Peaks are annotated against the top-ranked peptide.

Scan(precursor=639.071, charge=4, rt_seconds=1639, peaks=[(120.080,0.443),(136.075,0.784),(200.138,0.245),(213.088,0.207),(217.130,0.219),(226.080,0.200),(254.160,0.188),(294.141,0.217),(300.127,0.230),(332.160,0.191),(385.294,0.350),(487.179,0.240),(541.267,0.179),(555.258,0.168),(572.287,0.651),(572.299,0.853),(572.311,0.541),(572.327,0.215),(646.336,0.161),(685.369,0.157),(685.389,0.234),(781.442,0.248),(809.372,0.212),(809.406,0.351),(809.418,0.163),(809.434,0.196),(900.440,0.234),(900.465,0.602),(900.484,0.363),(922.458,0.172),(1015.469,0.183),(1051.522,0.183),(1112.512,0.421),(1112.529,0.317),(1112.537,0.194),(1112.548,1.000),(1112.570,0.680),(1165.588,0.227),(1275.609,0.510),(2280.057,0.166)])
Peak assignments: [(572.30, "y4"), (685.37, "y5 +I"), (900.47, "y7 +SQ"), (1015.47, "y8 +D"), (1112.55, "y9 +P"), (1275.61, "y10 +Y"), (646.34, "b5"), (809.41, "b6 +Y"), (922.46, "b7 +L"), (1051.52, "b8 +E"), (1165.59, "b9 +N"), (555.26, "y4-NH3"), (213.09, "int(PD)"), (254.16, "int(PR)"), (332.16, "int(PFS)"), (541.27, "int(PDSQI)"), (120.08, "immonium F"), (136.08, "immonium Y")]
First choice: KPFSWYLENIYPDSQIPRHY
Confidence: 0.99
Mods: none
Bond coverage: 11 of 19
Protein match: Polypeptide N-acetylgalactosaminyltransferase 1 (GALNT1, Q10472)
Location: 409-428
Species: Homo sapiens
Measured neutral mass: 2552.255 Da
Residues the ladder does not order: K1-W5, S14-Q15, P17-Y20

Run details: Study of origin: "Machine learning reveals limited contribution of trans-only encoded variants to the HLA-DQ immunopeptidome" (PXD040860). The sample was prepared from Homo sapiens. HLA-DQ-bound peptides were purified with an HLA-DQ-specific antibody from 16 HLA-homozygous B lymphoblastoid cell lines covering 14 frequent HLA-DQ molecules. The data were used to train and evaluate a peptide presentation predictor and to test whether trans-only HLA-DQ alpha/beta variants contribute to the HLA-DQ immunopeptidome. Each cell line's eluate was fractionated by reversed-phase HPLC, and each fraction was run separately. Conditions of this sample: run type: fraction series; strain: IHW09004; material: HLA-homozygous B lymphoblastoid cells; medium: RPMI with 15% fetal bovine serum and sodium pyruvate; extract: HLA-DQ-bound peptides (SPVL3 antibody affinity eluate); fraction: RP-HPLC fraction 25. No digest: the peptides were measured without adding a protease. Analysis was carried out on TripleTOF 5600.